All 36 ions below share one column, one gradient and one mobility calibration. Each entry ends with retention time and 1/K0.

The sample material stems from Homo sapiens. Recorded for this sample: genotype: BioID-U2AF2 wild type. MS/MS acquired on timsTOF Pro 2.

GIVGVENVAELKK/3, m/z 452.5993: 55.3 min, 1/K0 0.756
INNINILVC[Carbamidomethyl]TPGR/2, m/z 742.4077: 67.8 min, 1/K0 1.025
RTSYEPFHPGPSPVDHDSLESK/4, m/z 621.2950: 46.7 min, 1/K0 0.947
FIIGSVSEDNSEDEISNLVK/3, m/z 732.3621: 84.7 min, 1/K0 0.988
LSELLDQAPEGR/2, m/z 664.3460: 55.3 min, 1/K0 0.985
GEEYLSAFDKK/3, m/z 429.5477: 49.0 min, 1/K0 0.764
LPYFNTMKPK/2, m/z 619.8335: 52.7 min, 1/K0 1.006
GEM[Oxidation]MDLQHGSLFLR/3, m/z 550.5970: 64.8 min, 1/K0 0.866
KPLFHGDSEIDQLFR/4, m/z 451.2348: 67.7 min, 1/K0 0.818
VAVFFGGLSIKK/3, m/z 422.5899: 68.9 min, 1/K0 0.796
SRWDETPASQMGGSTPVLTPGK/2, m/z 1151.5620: 60.7 min, 1/K0 1.293
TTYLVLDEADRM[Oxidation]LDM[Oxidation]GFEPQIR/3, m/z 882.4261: 83.7 min, 1/K0 0.980
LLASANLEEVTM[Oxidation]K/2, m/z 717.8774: 60.3 min, 1/K0 1.017
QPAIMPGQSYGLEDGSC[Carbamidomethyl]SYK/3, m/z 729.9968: 62.4 min, 1/K0 1.065
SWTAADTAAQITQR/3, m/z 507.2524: 58.0 min, 1/K0 0.826
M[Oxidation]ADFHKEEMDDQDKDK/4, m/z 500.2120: 24.2 min, 1/K0 0.784
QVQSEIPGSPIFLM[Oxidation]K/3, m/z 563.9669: 73.3 min, 1/K0 0.892
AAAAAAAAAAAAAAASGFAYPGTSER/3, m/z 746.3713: 83.7 min, 1/K0 1.066
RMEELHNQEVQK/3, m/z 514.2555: 20.4 min, 1/K0 0.825
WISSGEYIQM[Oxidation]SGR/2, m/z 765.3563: 54.7 min, 1/K0 1.035
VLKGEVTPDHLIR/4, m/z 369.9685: 45.7 min, 1/K0 0.776
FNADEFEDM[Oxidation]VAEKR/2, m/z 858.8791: 57.4 min, 1/K0 1.110
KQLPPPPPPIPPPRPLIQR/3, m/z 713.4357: 60.4 min, 1/K0 0.925
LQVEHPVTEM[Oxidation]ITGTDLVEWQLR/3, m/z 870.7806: 81.8 min, 1/K0 1.020
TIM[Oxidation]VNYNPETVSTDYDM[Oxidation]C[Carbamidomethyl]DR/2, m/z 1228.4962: 64.2 min, 1/K0 1.281
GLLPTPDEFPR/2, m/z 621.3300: 74.6 min, 1/K0 0.944
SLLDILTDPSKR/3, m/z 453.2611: 79.2 min, 1/K0 0.801
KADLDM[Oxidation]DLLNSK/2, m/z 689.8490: 47.1 min, 1/K0 0.993
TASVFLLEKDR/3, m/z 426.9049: 54.8 min, 1/K0 0.819
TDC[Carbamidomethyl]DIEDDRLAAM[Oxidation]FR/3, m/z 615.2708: 59.1 min, 1/K0 0.911
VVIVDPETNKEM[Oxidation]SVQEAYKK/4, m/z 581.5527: 47.0 min, 1/K0 0.893
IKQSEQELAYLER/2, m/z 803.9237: 49.9 min, 1/K0 1.100
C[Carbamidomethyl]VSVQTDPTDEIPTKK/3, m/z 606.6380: 47.3 min, 1/K0 0.907
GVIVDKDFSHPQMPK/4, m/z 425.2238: 51.4 min, 1/K0 0.812
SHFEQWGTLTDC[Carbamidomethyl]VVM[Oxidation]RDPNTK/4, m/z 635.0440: 61.0 min, 1/K0 0.877
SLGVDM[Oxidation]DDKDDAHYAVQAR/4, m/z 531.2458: 41.5 min, 1/K0 0.905